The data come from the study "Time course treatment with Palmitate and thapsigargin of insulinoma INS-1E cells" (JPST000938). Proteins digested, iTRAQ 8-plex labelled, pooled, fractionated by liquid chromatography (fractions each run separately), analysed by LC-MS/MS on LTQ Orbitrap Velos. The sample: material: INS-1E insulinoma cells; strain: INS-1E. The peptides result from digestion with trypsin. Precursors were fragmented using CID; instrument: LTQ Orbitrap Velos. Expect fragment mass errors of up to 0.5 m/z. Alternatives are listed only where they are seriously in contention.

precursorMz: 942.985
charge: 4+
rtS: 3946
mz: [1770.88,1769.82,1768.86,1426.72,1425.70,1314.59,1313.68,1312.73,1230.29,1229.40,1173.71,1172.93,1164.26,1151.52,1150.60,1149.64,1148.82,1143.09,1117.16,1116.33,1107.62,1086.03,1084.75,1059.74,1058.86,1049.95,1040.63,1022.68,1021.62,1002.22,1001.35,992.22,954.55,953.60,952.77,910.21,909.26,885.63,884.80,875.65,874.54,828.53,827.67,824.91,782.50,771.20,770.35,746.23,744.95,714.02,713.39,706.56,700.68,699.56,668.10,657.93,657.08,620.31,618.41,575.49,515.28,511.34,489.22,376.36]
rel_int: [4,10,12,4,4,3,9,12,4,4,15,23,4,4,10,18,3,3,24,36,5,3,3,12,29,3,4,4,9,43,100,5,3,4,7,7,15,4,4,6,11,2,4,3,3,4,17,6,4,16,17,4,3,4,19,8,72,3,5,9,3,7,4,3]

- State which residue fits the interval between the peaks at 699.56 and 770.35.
  Between the peaks lies a gap of 70.79, matching alanine (A), for which the residue mass is 71.04.

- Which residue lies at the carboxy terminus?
  R, that is, arginine.

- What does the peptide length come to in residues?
  The peptide has 31 residues.

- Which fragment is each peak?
  - 515.28: y5
- 699.56: y7 +AL
- 770.35: y8 +A
- 744.95: y14²⁺
- 824.91: y15²⁺ +C(cam)
- 909.26: y17²⁺ +PA
- 952.77: y18²⁺ +S
- 1001.35: y19²⁺ +P
- 668.10: y19³⁺
- 1058.86: y20²⁺ +D
- 1116.33: y21²⁺ +D
- 1172.93: y22²⁺ +L
- 1229.40: y23²⁺ +I
- 376.36: b1 +(itraq8)-A
- 489.22: b2 +L
- 618.41: b3 +E
- 874.54: b5 +QQ
- 1021.62: b6 +F
- 1312.73: b8 +QY
- 657.08: b8²⁺
- 1425.70: b9 +I
- 713.39: b9²⁺
- 1768.86: b12 +LDD
- 992.22: y19-H2O²⁺
- 575.49: y11²⁺ or b7²⁺
- 1149.64: y11 or b7
- 771.20: y8 isotope
- 875.65: b5 isotope
- 1022.68: b6 isotope
- 1313.68: b8 isotope
- 1769.82: b12 isotope

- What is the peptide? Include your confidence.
  1. (itraq8)-ALEQQFQYILDDPSPAC(cam)PLEEHLAALTAAPR | confident

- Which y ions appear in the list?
  y5, y7, y8, y14, y15, y17, y18, y19, y20, y21, y22 and y23.

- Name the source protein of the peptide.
  Palmitoyl thioesterase CPT1C (Cpt1c, F1LN46, Rattus norvegicus), residues 356 to 386.

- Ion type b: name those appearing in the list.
  b1, b2, b3, b5, b6, b8, b9 and b12.